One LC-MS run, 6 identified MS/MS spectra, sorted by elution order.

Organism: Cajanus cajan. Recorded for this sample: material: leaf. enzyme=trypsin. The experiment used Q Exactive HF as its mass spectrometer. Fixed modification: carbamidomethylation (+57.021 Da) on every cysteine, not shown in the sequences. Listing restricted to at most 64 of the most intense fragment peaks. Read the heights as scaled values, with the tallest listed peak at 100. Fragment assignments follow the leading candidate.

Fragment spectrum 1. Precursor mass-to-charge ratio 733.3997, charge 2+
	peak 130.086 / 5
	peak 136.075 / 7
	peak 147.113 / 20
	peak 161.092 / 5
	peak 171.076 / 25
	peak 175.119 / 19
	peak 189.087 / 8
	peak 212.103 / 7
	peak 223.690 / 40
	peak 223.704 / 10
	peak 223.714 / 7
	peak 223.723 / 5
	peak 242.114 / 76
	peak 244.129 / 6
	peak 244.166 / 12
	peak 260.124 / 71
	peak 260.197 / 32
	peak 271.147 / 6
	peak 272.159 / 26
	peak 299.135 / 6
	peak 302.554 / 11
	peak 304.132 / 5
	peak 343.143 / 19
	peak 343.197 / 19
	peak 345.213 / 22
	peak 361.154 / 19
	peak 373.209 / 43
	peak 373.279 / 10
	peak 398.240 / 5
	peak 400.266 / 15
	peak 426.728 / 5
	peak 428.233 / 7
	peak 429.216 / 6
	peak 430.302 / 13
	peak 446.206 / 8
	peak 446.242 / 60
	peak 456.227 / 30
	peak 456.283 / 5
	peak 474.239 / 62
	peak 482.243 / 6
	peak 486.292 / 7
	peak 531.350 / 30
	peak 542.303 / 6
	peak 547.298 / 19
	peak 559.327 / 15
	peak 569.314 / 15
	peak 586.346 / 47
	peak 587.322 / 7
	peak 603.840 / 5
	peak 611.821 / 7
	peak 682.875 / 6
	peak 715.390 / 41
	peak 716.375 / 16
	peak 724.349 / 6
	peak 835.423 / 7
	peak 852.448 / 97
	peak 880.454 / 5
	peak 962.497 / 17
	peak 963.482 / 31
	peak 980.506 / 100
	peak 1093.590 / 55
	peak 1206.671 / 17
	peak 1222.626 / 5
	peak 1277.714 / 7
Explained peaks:
ion	m/z
y1 +K	147.113
y2 +P	244.166
y3 +R	400.266
y4 +W	586.346
y5 +E	715.390
y6 +H	852.448
y6^2	426.728
y7 +Q	980.506
y8 +I	1093.590
y8^2	547.298
y9 +L	1206.671
y9^2	603.840
y10 +A	1277.714
y11^2 +S	682.875
b2 +TS	189.087
b3 +A	260.124
b4 +L	373.209
b5 +I	486.292
b8 +QHE	880.454
b10 +WR	1222.626
b10^2	611.821
y1-17	130.086
y4-17	569.314
y6-17	835.423
y7-18	962.497
y7-17	963.482
y7-17^2	482.243
b2-18	171.076
b3-18	242.114
a2	161.092
a4	345.213
internal SAL	272.159
Best candidate: TSALIQHEWRPK 99%

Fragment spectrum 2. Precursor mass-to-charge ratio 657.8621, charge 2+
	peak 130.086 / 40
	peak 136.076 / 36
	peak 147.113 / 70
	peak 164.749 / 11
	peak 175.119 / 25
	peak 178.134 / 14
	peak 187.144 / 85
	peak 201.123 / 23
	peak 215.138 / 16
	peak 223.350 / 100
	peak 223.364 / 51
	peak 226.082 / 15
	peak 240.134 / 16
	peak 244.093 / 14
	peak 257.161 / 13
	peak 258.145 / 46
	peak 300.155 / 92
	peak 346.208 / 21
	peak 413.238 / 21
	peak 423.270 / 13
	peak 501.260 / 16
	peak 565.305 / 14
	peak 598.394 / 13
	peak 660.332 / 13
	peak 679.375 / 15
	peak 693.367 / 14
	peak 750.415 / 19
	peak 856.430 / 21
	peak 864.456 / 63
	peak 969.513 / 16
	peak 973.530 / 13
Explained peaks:
ion	m/z
y1 +K	147.113
y3 +AQ	346.208
y6 +GYL	679.375
y7 +A	750.415
y8 +N	864.456
y9^2 +H	501.260
b2 +LS	201.123
b5 +LHN	565.305
b7 +AG	693.367
b8 +Y	856.430
b9 +L	969.513
y1-17	130.086
y2-18	257.161
y2-17	258.145
immonium Y	136.076
Best candidate: LSLHNAGYLAQK 99%

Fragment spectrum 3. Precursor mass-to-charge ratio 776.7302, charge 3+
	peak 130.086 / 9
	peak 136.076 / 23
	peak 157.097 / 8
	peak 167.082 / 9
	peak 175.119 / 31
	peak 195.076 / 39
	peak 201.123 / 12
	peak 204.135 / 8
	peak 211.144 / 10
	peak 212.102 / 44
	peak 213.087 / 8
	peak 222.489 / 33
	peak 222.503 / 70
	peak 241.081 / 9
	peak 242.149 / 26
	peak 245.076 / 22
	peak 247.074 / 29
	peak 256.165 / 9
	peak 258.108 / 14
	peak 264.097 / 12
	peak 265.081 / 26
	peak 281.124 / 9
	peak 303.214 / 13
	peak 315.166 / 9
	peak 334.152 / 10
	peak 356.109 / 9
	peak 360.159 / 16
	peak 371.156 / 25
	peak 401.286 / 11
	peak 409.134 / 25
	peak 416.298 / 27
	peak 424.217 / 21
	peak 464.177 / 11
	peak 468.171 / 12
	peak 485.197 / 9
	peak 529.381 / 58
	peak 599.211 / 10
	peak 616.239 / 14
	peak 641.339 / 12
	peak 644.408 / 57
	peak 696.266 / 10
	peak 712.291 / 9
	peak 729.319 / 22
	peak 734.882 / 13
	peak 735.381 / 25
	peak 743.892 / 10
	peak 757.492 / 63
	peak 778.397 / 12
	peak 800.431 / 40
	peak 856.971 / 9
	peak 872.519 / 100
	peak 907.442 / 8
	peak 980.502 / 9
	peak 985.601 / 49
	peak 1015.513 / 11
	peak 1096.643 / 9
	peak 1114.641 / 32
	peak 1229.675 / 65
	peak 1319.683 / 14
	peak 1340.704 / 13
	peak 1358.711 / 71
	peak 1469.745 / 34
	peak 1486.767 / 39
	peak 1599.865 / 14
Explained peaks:
ion	m/z
y2 +RK	303.214
y3 +I	416.298
y4 +L	529.381
y5 +D	644.408
y6 +L	757.492
y7 +D	872.519
y8 +L	985.601
y9 +E	1114.641
y10 +D	1229.675
y11 +E	1358.711
y12 +Q	1486.767
y12^2	743.892
y13 +L	1599.865
y13^2	800.431
y14^2 +L	856.971
y17^2 +ADM	1015.513
b2 +NP	212.102
b5 +SAD	485.197
b6 +M	616.239
b7 +L	729.319
y1-17	130.086
y9-18	1096.643
y11-18	1340.704
y12-17	1469.745
y12-18^2	734.882
y12-17^2	735.381
b2-17	195.076
b3-18	281.124
b5-17	468.171
b6-17	599.211
b7-17	712.291
internal LQ	242.149
internal ED	245.076
internal DM	247.074
internal QE	258.108
internal DML	360.159
internal PSAD	371.156
Best candidate: NPSADMLLQEDELDLDLIRK 99%

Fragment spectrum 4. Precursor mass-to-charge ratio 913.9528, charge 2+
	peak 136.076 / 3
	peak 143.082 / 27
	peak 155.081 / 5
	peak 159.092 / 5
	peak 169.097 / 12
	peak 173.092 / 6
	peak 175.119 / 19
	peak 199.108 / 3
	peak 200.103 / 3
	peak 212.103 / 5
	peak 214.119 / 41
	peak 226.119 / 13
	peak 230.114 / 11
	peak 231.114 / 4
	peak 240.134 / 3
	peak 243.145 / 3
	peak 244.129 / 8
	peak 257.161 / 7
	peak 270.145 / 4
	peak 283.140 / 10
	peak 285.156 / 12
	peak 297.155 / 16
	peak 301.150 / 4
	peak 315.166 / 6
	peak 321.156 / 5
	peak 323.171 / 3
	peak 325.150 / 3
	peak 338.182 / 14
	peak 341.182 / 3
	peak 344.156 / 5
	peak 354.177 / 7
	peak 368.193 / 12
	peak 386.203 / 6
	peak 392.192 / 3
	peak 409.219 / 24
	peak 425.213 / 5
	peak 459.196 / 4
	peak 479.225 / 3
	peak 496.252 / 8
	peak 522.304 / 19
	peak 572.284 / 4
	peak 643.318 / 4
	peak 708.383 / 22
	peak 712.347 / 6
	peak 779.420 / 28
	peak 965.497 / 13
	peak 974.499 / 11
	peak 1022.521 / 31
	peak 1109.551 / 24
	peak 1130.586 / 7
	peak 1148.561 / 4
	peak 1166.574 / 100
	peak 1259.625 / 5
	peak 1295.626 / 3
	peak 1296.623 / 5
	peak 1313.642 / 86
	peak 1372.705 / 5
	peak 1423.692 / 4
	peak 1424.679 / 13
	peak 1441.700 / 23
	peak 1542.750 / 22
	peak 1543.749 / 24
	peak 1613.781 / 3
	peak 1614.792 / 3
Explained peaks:
ion	m/z
y1 +R	175.119
y2 +Y	338.182
y3 +A	409.219
y4 +L	522.304
y5 +W	708.383
y6 +A	779.420
y7 +W	965.497
y8 +G	1022.521
y9 +S	1109.551
y10 +G	1166.574
y11 +F	1313.642
y12 +Q	1441.700
y13 +T	1542.750
y14 +A	1613.781
b2 +AA	143.082
b3 +A	214.119
b4 +A	285.156
b5 +T	386.203
y2-17	321.156
y3-17	392.192
y10-18	1148.561
y11-18	1295.626
y11-17	1296.623
y12-18	1423.692
y12-17	1424.679
y12-18^2	712.347
b5-18	368.193
b6-18	496.252
b7-18	643.318
a4	257.161
internal AT-18	155.081
internal AT	173.092
internal TQ-18	212.103
internal AAT-18	226.119
internal TQ	230.114
internal AAT	244.129
internal ATQ-18	283.140
internal ATQ	301.150
internal AAAT	315.166
immonium Y	136.076
immonium W	159.092
y13+i	1543.749
y14+i	1614.792
Best candidate: AAAATQFGSGWAWLAYR 99%

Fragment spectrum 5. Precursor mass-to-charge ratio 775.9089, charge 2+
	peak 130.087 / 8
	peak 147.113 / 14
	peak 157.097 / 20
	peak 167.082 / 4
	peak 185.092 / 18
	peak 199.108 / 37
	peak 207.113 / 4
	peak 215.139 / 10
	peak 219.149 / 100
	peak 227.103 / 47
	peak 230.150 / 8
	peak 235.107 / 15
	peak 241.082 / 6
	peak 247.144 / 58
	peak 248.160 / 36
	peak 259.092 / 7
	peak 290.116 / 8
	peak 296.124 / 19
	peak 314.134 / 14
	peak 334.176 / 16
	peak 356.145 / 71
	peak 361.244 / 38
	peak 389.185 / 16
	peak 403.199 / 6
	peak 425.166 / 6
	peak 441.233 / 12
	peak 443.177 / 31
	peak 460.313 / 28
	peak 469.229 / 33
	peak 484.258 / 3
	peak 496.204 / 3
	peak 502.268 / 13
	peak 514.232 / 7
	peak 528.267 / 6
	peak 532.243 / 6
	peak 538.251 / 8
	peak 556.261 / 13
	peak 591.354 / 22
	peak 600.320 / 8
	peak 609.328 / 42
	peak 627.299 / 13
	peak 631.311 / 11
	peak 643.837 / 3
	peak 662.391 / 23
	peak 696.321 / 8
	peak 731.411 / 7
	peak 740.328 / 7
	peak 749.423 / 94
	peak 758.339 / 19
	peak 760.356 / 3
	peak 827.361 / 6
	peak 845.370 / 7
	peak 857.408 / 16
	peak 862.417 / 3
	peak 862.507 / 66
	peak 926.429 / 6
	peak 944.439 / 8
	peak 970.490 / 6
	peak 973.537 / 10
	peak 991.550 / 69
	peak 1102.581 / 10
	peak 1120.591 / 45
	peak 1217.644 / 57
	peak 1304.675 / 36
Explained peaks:
ion	m/z
y1 +K	147.113
y2 +T	248.160
y3 +L	361.244
y4 +V	460.313
y5 +M	591.354
y6 +A	662.391
y7 +S	749.423
y8 +I	862.507
y9 +E	991.550
y10 +E	1120.591
y11 +P	1217.644
y11^2	609.328
y12 +S	1304.675
b2 +VF	247.144
b3 +S	334.176
y1-17	130.087
y2-18	230.150
y7-18	731.411
y9-18	973.537
y10-18	1102.581
y11-18^2	600.320
y12-18^2	643.837
a2	219.149
internal SP-28	157.097
internal SP-18	167.082
internal SP	185.092
internal PE-28	199.108
internal FS-28	207.113
internal LT	215.139
internal PE	227.103
internal FS	235.107
internal EE-18	241.082
internal EE	259.092
internal SAM	290.116
internal SPE-18	296.124
internal SPE	314.134
internal PEE	356.145
internal SAMV	389.185
internal ISAM	403.199
internal SPEE	443.177
internal PEEI	469.229
internal PEEIS	556.261
internal PEEISA	627.299
Best candidate: VFSPEEISAMVLTK 99%

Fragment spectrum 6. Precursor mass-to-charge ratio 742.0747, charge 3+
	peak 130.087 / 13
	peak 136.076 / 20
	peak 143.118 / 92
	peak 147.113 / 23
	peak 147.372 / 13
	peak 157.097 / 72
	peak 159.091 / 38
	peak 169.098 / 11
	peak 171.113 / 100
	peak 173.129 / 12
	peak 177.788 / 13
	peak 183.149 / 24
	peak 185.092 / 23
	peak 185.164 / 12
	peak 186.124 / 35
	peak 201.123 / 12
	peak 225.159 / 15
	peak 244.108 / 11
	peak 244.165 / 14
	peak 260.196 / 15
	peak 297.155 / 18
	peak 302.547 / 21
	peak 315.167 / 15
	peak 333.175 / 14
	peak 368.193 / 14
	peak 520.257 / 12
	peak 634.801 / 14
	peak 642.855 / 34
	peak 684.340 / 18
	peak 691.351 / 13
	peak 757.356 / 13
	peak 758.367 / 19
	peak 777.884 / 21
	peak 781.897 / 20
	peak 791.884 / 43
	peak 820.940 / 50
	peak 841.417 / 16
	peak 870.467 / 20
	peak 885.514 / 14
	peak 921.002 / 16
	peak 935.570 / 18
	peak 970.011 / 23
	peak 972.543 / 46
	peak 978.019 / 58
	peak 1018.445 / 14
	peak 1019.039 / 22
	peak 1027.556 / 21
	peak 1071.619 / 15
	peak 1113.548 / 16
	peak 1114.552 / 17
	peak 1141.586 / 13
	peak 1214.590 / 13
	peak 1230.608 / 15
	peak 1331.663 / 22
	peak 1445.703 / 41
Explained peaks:
ion	m/z
y1 +K	147.113
y2 +I	260.196
y10^2	642.855
y13^2 +LQD	820.940
y14^2 +V	870.467
y15^2 +T	921.002
y16^2 +N	978.019
y17^2 +V	1027.556
b2 +VA	171.113
y1-17	130.087
y17-17^2	1019.039
a2	143.118
internal VNT-18	297.155
internal VNT	315.167
Best candidate: VAVNTVLQDERDFLNHIIK 90%